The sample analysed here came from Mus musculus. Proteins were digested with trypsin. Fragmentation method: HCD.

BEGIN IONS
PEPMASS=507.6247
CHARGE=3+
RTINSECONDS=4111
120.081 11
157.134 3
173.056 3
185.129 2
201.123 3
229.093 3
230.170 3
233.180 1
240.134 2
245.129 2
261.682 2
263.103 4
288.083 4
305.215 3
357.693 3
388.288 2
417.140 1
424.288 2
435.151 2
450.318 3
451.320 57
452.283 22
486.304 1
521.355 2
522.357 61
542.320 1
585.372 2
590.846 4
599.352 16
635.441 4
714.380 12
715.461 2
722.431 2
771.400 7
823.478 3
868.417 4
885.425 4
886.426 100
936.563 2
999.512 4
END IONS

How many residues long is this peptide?
8 amino acid residues.

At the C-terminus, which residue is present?
Lysine, symbol K.

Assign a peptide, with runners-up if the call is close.
[TMTpro]-FFDGDLAK[TMTpro]
Match confidence: 99%
Alternative assignments: none

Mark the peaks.
m/z 120.081: Imm-F
m/z 157.134: internal LA-CO
m/z 173.056: internal DG
m/z 185.129: internal LA
m/z 261.682: y2²⁺
m/z 263.103: internal FD
m/z 288.083: internal DGD
m/z 305.215: tag ion
m/z 424.288: a1
m/z 435.151: internal FDGD
m/z 451.320: y1
m/z 452.283: b1
m/z 522.357: y2
m/z 599.352: b2
m/z 635.441: y3
m/z 714.380: b3
m/z 771.400: b4
m/z 868.417: b5-H2O
m/z 886.426: b5
m/z 999.512: b6

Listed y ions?
y1, y2 and y3.

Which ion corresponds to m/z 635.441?
The ion observed at m/z 635.441 is y3. It represents the last 3 residues (LAK), charge 1+.

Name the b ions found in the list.
b1, b2, b3, b4, b5 and b6.

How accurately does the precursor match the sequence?
Computed m/z 507.6250, giving -0.6 ppm error.